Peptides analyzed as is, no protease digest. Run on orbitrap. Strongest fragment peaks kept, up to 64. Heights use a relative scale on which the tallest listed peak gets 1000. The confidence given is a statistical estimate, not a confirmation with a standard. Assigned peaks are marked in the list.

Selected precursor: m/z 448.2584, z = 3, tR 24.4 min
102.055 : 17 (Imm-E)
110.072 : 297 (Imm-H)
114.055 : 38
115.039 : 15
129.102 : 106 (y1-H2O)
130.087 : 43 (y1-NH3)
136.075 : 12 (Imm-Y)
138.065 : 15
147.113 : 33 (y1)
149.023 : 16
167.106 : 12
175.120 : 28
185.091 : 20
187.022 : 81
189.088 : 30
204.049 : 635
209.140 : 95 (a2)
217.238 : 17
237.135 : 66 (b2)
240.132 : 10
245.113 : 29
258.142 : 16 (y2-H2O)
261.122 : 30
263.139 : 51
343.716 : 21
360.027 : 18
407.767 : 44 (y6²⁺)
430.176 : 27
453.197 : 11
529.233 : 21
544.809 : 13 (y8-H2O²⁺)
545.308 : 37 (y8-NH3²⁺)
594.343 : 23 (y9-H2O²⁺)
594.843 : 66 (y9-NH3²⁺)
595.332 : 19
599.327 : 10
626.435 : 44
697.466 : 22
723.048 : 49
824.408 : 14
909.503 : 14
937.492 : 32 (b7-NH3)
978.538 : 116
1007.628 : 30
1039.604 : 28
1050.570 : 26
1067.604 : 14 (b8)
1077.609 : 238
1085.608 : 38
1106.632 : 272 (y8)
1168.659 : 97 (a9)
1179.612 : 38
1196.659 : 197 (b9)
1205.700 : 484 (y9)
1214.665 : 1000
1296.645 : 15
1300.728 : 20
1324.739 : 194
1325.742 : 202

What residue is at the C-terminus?
That is lysine (K).

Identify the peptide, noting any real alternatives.
HVYERRLIEK
Match probability: 99%

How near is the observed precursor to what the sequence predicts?
Referenced to the computed m/z of 448.2578, the error is +1.2 ppm.

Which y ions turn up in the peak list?
y1, y6, y8 and y9.